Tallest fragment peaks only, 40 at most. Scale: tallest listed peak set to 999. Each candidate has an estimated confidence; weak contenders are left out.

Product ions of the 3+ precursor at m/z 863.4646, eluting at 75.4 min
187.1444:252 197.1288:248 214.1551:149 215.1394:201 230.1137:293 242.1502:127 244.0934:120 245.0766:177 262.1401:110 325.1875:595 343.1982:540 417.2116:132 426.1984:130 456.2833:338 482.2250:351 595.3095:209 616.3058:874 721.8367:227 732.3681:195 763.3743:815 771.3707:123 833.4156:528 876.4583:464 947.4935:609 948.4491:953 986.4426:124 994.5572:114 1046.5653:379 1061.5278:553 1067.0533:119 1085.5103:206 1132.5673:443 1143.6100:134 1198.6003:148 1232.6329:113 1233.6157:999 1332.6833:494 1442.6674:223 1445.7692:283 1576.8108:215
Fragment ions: 187.1444 -> a2, 197.1288 -> b2-H2O, 214.1551 -> internal QL-CO, 215.1394 -> b2, 230.1137 -> internal TQ, 242.1502 -> internal QL, 244.0934 -> internal NE, 262.1401 -> y2, 325.1875 -> b3-H2O, 343.1982 -> b3, 417.2116 -> y7 2+, 456.2833 -> b4, 482.2250 -> y4, 595.3095 -> y5, 732.3681 -> y6, 833.4156 -> y7, 948.4491 -> y8, 994.5572 -> b9-H2O, 1061.5278 -> y9, 1067.0533 -> y19 2+, 1132.5673 -> y10, 1143.6100 -> b10, 1233.6157 -> y11, 1332.6833 -> y12, 1445.7692 -> y13, 1576.8108 -> y14
Proposed peptides:
1. ITQLLNESLMLVTALN(deam)THIGYDK, probability 0.99
Modified residues: deamidation on N16
Elemental formula: C115H190N28O37S
Monoisotopic mass: 2587.3567 Da
Observed mass: 2587.372 Da
Residues whose order the peaks leave open: I1-T2, L5-L9, G20-Y21, D22-K23

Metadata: Sample from Photorhabdus laumondii. The digestion used trypsin. Spectra from Q Exactive.